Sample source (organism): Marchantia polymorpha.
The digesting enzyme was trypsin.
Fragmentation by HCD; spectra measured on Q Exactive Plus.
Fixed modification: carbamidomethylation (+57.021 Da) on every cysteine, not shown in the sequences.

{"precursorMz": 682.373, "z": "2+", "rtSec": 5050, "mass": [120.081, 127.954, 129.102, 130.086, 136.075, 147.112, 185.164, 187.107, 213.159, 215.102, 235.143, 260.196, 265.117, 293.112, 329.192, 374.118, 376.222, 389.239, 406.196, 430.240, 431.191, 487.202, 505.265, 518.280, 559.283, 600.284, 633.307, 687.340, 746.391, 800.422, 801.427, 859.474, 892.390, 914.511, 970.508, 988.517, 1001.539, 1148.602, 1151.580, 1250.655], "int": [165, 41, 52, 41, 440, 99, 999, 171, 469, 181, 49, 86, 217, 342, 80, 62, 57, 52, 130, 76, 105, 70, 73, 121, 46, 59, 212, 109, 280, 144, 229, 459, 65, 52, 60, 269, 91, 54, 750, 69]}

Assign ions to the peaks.
147.112 = y1; 260.196 = y2; 389.239 = y3; 518.280 = y4; 633.307 = y5; 746.391 = y6; 859.474 = y7; 430.240 = y7++; 988.517 = y8; 1151.580 = y9; 1250.655 = y10; 213.159 = b2; 376.222 = b3; 505.265 = b4; 129.102 = y1-H2O; 130.086 = y1-NH3; 970.508 = y8-H2O; 185.164 = a2; 265.117 = int. YE-CO; 293.112 = int. YE; 374.118 = int. DEE; 406.196 = int. YEL; 487.202 = int. LDEE; 136.075 = immonium Y

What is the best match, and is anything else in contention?
LVYELLDEEIK, 99%

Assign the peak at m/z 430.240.
The signal at m/z 430.240 corresponds to y7++, namely the last 7 residues (LLDEEIK), charge 2+.